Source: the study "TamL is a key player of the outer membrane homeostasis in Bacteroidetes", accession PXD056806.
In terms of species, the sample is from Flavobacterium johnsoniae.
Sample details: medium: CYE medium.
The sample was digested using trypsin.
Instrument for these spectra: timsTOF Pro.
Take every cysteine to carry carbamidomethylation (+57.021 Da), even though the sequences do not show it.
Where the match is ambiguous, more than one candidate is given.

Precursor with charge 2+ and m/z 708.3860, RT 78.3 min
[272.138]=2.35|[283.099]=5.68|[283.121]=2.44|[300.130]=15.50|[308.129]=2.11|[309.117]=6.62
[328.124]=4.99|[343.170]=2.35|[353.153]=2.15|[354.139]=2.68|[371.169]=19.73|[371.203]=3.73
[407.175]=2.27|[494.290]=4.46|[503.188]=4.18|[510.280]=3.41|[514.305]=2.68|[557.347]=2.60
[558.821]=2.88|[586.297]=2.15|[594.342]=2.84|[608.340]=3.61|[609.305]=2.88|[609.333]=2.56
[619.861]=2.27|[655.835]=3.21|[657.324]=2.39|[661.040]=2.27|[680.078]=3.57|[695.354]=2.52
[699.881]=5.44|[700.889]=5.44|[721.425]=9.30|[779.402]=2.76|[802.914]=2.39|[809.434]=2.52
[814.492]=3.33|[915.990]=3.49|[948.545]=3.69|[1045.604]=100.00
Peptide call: ANNAPGGIINFISK (confidence 0.90)
PTMs: none
Formula: C63H102N18O19
Monoisotopic mass: 1414.7569 Da
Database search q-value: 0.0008
Precursor neutral mass: 1414.757 Da
Peptide ends: one end was not made by the enzyme
Residues the ladder does not order: A1-N3, G6-I8, F11-K14
Labelled peaks: 494.29 (y4) | 608.34 (y5 +N) | 721.43 (y6 +I) | 948.55 (y9 +GGI) | 1045.60 (y10 +P) | 558.82 (y11^2 +A) | 300.13 (b3 +ANN) | 371.17 (b4 +A) | 695.35 (b8) | 514.31 (y10-H2O^2) | 283.10 (b3-NH3) | 353.15 (b4-H2O) | 354.14 (b4-NH3) | 272.14 (a3) | 343.17 (a4) | 699.88 (p-NH3^2)